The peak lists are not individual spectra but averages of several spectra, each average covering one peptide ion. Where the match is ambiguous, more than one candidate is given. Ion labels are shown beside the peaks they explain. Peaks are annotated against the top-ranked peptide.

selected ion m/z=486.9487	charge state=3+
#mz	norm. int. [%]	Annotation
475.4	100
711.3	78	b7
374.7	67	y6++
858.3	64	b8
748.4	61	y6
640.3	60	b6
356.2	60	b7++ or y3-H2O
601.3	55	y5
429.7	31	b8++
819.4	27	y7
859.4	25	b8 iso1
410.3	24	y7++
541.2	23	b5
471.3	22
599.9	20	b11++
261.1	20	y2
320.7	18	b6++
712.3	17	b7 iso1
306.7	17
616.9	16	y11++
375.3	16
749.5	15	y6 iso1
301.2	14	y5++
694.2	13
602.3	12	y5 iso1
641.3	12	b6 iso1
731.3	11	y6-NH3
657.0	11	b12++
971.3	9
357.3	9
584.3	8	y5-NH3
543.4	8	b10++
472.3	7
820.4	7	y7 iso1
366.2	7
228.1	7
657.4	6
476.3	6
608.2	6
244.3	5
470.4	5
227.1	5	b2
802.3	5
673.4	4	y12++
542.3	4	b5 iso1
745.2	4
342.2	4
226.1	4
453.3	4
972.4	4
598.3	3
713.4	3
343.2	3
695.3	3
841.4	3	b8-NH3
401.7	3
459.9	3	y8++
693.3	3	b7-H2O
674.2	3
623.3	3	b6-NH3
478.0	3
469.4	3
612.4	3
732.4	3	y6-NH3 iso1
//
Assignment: ILGQEVAFININK
Match confidence: high
Theoretical neutral mass: 1457.8242 Da; From protein: Vitellogenin-2 (VTG2, P02845); Location: 733-745; Species: Gallus gallus; Order taken from the database: G3-E5, I9-N10

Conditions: Sample organism: Gallus gallus. Fragmentation | CID. Low-resolution MS/MS; allow 0.5 m/z on fragment masses.